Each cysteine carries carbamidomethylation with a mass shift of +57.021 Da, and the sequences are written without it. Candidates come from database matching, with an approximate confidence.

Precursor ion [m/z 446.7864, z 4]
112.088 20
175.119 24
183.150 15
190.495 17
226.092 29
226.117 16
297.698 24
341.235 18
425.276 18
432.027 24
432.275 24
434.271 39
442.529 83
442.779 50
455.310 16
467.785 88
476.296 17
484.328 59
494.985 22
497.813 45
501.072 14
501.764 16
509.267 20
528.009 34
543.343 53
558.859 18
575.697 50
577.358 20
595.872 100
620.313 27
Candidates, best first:
- RIAPRPVSGPIRPIVR, good, 90%
Modified residues: none | Molecular formula: C80H142N28O18 | Monoisotopic mass: 1783.1057 Da | Observed mass: 1783.116 Da
Assigned peaks: y11++ = 595.872 | b9++ = 467.785 | precursor-NH3++++ = 442.529 | y4+ = 484.328 | y15+++ = 543.343 | precursor-NH3++++ isotope = 442.779 | y9++ = 497.813 | b12+++ = 434.271 | b5++ = 297.698 | y1+ = 175.119 | b5-NH3+ = 577.358 | imm. R-NH3 = 112.088 | b3+ = 341.235

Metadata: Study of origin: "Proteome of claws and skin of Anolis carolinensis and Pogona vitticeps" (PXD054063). The study's record names Anolis carolinensis and Pogona vitticeps. Sample conditions: material: back skin. Proteolysis was carried out with trypsin. Acquisition: HCD on Orbitrap Exploris 480.